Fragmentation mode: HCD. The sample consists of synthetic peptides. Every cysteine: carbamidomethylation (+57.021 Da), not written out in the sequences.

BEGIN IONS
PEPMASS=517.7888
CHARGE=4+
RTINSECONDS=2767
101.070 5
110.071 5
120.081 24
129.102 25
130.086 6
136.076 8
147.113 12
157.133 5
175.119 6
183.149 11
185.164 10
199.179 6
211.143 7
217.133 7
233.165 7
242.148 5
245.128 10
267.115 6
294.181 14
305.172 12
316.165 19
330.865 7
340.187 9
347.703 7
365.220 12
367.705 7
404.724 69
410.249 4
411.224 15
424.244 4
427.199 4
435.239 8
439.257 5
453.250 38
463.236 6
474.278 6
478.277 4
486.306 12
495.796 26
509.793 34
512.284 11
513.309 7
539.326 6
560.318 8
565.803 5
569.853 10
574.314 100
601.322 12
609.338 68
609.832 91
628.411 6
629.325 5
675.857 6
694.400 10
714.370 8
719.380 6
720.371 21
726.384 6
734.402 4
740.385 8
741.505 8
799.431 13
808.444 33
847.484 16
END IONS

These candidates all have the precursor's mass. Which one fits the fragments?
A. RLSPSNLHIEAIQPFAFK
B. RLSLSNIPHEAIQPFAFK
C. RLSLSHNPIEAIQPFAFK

The answer is RLSLSHNPIEAIQPFAFK, option C. b and y ions that find a matching peak: 10 for A, 9 for B and 14 for C.

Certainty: high, 99%
Fragment annotation:
101.07  Imm-Q
110.07  Imm-H
120.08  Imm-F
129.10  y1-H2O+
130.09  y1-NH3+
147.11  y1+
183.15  internal PI-CO
211.14  internal PI
217.13  internal PF-CO
242.15  internal IQ
245.13  internal PF
294.18  y2+
305.17  y5++
316.17  internal PFA
340.19  internal PIE
347.70  b6++
365.22  y3+
404.72  b7++
411.22  internal PIEA
453.25  b8++
463.24  internal PFAF
509.79  b9++
512.28  y4+
539.33  b5-H2O+
565.80  b10-NH3++
574.31  b10++
601.32  b11-NH3++
609.34  y5+
609.83  b11++
694.40  b6+
720.37  y6-NH3+
808.44  b7+